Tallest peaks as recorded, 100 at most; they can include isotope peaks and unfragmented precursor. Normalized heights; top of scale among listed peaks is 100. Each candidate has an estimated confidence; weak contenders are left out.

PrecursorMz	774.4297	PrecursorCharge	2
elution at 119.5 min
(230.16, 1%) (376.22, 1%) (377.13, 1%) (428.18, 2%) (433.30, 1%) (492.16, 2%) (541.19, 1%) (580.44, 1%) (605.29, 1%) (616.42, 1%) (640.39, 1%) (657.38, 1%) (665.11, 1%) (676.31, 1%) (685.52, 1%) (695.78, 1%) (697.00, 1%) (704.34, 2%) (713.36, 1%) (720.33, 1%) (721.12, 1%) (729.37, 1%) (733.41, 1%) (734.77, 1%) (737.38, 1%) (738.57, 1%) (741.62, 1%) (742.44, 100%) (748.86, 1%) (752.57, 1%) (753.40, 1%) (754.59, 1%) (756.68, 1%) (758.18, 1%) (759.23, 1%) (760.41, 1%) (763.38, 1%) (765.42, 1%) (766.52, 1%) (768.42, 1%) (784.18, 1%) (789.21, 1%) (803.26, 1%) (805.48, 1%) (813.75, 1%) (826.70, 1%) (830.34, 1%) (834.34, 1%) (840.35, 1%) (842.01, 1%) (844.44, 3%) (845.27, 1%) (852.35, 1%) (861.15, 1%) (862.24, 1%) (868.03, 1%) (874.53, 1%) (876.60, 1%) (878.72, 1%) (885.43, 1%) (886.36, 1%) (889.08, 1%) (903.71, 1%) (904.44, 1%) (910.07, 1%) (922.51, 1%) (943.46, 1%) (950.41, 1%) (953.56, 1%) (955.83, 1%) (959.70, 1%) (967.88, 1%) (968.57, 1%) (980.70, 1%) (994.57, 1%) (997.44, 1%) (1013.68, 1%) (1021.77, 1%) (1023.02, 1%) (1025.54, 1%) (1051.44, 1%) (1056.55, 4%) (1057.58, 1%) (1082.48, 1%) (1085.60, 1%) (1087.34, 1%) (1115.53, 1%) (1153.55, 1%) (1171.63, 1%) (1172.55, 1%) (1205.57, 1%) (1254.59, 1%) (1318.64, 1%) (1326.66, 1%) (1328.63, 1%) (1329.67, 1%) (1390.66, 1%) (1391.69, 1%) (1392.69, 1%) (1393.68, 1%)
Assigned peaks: 844.44: y5; 1056.55: y7 +LV; 845.27: y5 iso1; 1057.58: y7 iso1
ID: [TMT6plex]-M[Oxidation]DLVTYFGK[TMT6plex]
Estimated probability: 0.90
Next best: none found
Formula: C66[13C]8H116N12[15N]2O19S
Error: -1.5 ppm
Intensity explained: 5%
Bond coverage: 2 of 8
Organism: Homo sapiens
Order taken from the database: M1-D2, L3-V4, T5-K9

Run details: This sample is of Homo sapiens origin. The protease used was trypsin. Fragment spectra were generated by CID and measured on Orbitrap Fusion. Fragment tolerance: 0.5 m/z.